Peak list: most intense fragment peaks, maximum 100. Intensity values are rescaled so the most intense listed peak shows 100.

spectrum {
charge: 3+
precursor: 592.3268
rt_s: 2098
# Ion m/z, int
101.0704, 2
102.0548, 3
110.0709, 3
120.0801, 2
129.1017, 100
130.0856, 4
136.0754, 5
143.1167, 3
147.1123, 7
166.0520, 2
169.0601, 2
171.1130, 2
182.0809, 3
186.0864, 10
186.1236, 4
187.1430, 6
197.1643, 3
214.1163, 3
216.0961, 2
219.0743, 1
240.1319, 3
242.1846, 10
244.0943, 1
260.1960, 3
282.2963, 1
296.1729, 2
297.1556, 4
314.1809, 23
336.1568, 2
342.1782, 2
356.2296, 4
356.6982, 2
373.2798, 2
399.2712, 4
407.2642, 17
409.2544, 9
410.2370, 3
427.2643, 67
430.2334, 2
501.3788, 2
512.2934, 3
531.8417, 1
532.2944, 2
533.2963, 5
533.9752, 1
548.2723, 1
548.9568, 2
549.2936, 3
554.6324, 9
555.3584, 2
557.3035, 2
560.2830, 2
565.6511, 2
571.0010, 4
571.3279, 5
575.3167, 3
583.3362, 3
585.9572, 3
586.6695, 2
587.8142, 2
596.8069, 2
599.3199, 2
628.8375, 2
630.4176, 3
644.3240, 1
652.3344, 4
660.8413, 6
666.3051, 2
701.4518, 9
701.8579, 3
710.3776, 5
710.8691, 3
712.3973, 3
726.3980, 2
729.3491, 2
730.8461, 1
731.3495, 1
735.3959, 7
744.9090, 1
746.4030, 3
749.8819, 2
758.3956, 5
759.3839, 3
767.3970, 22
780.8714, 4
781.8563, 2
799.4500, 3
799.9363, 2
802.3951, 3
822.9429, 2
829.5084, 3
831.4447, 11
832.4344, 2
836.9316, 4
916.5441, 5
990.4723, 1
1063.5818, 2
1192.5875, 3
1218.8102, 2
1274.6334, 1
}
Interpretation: IKNVQEM(ox)SQAEKLLK
Reliability: 0.99
Modified residues: oxidation on M7 | Chemical formula: C76H135N21O25S | Precursor mass error: -4.1 ppm | Matched intensity: 48% | Source protein: GTPase IMAP family member 8 (GIMAP8, Q8ND71) | Organism: Homo sapiens | Neutral mass: 1773.959 Da | Order not fixed by the main ion series: none
Peak assignments:
ion	m/z
y1-18	129.10
y13(2+)	767.40
y14(2+)	831.44
b2	242.18
y14(3+)	554.63
y6	701.45
y1	147.11
y13-64(2+)	735.40
y11(2+)	660.84
y3(2+)	187.14
b13(2+)	758.40
y8	916.54
y12(2+)	710.38
y11-17(2+)	652.33
y1-17	130.09
b3	356.23
y5	630.42
y14-64(2+)	799.45
y2	260.20
b6	712.40
b12(2+)	701.86
E immonium	102.05
y7	829.51
y3	373.28
Q immonium	101.07
int(NVQ)	342.18
y10(2+)	596.81
b6(2+)	356.70
y4	501.38
y14-17(2+)	822.94
y9	1063.58
b13-17(2+)	749.88
y9(2+)	532.29
y10-18(2+)	587.81

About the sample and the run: The biological material was derived from Homo sapiens. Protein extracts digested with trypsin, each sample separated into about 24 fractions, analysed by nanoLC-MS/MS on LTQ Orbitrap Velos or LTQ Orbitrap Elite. Spectra were acquired by HCD fragmentation.